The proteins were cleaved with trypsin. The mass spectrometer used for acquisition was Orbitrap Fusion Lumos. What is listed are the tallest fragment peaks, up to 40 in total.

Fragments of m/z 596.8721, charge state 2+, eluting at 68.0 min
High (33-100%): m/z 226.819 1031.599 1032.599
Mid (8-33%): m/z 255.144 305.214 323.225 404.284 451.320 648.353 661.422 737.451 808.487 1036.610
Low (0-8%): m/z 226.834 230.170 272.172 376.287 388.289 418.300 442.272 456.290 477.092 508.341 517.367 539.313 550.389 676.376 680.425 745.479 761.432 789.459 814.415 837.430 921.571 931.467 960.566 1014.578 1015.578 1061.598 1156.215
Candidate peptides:
1. (+304.21)-VLYGALPR (0.99)
Mods: a TMTpro tag on the N-terminus; Chemical formula: C50[13C]7H94N12[15N]2O13; Precursor error: -0.3 ppm; Bonds covered: 6 of 7; Precursor neutral mass: 1191.730 Da; Stretches of unproven order: P7-R8
Ion assignments: 255.144 y(2)-17; 272.172 y(2); 305.214 whole tag; 376.287 a(1); 404.284 b(1); 456.290 y(4); 517.367 b(2); 676.376 y(6); 680.425 b(3); 737.451 b(4); 789.459 y(7); 808.487 b(5); 921.571 b(6)